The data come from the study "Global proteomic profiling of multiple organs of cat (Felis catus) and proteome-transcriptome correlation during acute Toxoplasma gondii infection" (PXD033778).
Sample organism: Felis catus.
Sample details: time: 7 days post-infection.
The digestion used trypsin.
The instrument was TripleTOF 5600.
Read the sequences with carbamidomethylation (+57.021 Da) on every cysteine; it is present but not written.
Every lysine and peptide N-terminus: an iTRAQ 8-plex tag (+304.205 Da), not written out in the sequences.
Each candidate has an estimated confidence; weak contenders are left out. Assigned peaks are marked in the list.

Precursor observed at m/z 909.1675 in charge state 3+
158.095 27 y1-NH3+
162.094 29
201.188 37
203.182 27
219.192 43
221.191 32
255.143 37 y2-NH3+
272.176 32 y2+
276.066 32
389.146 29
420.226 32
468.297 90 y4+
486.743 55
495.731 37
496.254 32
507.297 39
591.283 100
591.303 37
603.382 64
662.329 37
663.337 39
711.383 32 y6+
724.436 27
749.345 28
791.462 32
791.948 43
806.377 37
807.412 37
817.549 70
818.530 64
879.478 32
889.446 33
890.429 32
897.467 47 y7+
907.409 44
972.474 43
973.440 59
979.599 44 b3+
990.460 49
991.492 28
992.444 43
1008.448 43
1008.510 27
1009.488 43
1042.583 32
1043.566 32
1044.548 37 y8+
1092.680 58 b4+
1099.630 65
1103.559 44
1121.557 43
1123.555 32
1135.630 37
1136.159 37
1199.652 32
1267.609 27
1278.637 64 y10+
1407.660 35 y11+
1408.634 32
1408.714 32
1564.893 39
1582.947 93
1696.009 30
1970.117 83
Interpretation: KNQLLLEFSFWNEPVPR (90%)
Elemental formula: C114[13C]14H197N31[15N]2O32 | Theoretical neutral mass: 2724.5213 Da | Explained intensity: 19% | Bonds covered: 9 of 16 | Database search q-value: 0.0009 | Source protein: NIPSNAP domain-containing protein (NIPSNAP2, A0ABI7XNY6) | Position in protein: 165-181 | Neutral mass: 2724.481 Da